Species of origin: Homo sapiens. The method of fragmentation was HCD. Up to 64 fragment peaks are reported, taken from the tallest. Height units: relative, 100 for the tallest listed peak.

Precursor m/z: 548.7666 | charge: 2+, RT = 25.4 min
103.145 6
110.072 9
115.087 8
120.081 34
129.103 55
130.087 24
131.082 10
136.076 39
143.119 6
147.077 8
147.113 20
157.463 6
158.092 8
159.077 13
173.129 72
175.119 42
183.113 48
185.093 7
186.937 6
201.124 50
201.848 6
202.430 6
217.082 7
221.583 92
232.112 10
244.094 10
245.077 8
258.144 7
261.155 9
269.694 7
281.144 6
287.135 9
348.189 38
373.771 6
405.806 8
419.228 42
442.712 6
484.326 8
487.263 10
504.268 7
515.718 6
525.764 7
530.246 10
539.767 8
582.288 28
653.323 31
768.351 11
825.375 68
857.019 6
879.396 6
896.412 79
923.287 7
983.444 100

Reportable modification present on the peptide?
Negative.

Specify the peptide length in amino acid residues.
11 residues long.

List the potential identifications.
1) ISAGDAYASNK | 99%

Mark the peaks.
| m/z | ion |
|---|---|
| 147.113 | y1 |
| 261.155 | y2 |
| 348.189 | y3 |
| 419.228 | y4 |
| 582.288 | y5 |
| 653.323 | y6 |
| 768.351 | y7 |
| 825.375 | y8 |
| 896.412 | y9 |
| 983.444 | y10 |
| 201.124 | b2 |
| 129.103 | y1-18 |
| 130.087 | y1-17 |
| 183.113 | b2-18 |
| 173.129 | a2 |
| 539.767 | precursor-18(2+) |
| 131.082 | SA-28 internal |
| 159.077 | SA internal |
| 244.094 | AGD internal |
| 136.076 | imm(Y) |